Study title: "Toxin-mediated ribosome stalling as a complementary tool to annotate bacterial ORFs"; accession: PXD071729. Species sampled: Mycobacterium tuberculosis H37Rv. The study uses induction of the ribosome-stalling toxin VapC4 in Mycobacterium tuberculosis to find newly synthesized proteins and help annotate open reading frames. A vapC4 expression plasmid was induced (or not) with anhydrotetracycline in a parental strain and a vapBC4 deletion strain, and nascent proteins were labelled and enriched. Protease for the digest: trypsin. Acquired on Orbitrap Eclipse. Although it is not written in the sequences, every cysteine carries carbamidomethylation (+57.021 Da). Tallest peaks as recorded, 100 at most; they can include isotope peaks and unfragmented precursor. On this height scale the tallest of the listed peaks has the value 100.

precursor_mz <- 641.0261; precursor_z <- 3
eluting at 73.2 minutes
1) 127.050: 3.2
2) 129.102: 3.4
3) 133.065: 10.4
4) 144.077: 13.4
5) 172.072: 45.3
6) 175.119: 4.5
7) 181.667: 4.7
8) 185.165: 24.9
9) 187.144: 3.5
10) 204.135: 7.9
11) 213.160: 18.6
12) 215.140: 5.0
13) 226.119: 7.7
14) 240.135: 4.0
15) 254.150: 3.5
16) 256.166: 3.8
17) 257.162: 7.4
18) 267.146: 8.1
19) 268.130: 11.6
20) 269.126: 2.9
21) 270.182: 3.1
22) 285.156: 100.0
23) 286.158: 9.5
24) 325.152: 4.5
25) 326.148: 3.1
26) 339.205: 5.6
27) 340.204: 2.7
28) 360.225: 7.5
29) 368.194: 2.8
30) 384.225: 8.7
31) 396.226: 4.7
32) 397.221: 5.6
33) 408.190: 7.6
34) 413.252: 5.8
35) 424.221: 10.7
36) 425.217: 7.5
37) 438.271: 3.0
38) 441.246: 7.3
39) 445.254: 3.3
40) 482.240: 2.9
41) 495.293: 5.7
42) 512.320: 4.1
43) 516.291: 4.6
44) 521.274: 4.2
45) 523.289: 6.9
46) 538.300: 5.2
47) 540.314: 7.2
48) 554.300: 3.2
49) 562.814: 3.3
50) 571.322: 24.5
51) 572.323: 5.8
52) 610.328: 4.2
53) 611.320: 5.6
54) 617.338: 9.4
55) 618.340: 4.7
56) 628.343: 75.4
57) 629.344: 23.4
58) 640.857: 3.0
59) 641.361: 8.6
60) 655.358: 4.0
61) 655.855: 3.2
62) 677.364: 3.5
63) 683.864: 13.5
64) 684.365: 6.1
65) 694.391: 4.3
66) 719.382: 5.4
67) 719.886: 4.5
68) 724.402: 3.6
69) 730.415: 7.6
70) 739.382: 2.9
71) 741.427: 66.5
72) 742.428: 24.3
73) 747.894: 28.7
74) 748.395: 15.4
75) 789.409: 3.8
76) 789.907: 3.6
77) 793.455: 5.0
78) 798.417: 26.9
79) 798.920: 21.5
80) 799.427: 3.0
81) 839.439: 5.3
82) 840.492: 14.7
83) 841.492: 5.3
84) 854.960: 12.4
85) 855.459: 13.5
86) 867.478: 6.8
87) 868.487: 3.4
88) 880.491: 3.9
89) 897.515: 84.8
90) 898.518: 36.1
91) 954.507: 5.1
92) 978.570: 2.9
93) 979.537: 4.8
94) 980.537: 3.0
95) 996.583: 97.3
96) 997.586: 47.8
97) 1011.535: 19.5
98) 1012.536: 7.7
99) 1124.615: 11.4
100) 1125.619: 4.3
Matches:
1. LVITGAGGQLGSHLTAQAAR | 0.99
Mods: none
Intensity explained: 25%
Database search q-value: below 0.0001
Protein: dTDP-4-dehydrorhamnose reductase (rmlD, P9WH09)
Order taken from the database: L1-V2, G8-Q9, Q17-A19
Annotation: 175.119 y1, 185.165 a2, 213.160 b2, 445.254 y4, 516.291 y5, 554.300 y11-NH3 2+, 562.814 y11 2+, 617.338 y6, 618.340 y6 13C, 655.358 y13 2+, 655.855 y13 2+ 13C, 683.864 y14 2+, 684.365 y14 2+ 13C, 694.391 b15-H2O 2+, 719.382 y15 2+, 719.886 y15 2+ 13C, 730.415 y7, 739.382 y16-NH3 2+, 747.894 y16 2+, 748.395 y16 2+ 13C, 789.409 y17-H2O 2+, 789.907 y17-H2O 2+ 13C, 798.417 y17 2+, 798.920 y17 2+ 13C, 799.427 y17 2+ 13C2, 854.960 y18 2+, 855.459 y18 2+ 13C, 867.478 y8, 868.487 y8 13C, 954.507 y9, 1011.535 y10, 1012.536 y10 13C, 1124.615 y11, 1125.619 y11 13C
Probable co-eluting peptide: NGIVGVIGPNGVGK, 2+, precursor 640.87. Ions: 172.072 b2, 204.135 y2, 285.156 b3, 360.225 y4, 384.225 b4, 441.246 b5, 540.314 b6, 571.322 y6, 628.343 y7, 741.427 y8, 840.492 y9, 897.515 y10, 996.583 y11